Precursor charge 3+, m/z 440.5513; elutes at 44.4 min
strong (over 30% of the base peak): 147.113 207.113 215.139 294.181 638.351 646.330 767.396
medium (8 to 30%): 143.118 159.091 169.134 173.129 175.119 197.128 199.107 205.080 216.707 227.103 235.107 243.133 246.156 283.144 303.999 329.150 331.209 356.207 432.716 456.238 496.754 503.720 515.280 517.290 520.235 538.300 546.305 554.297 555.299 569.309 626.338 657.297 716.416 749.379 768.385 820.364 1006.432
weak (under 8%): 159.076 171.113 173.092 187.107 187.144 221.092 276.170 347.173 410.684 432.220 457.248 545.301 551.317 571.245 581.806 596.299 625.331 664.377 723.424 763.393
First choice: LTVWYHSEER
Estimated confidence: near certain, 99%
Monoisotopic mass: 1318.6306 Da
Mass error: +1.1 ppm
Share of listed intensity explained: 18%
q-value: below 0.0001
From protein: Extended synaptotagmin-1 (ESYT1, A0AAF6DMB5)
Location: 989-998
Species: Bos taurus
Observed mass: 1318.632 Da
Peak labels: [(159.091, "imm. W"), (175.119, "y1"), (187.144, "a2"), (197.128, "b2-H2O"), (215.139, "b2"), (329.150, "y5(2+)"), (410.684, "y6(2+)"), (503.720, "y7(2+)"), (520.235, "y4"), (657.297, "y5"), (820.364, "y6"), (1006.432, "y7")]

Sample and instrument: This sample is of Bos taurus origin. Sample details: material: testes parenchyma. The protease here was trypsin. Acquired on Q Exactive with HCD.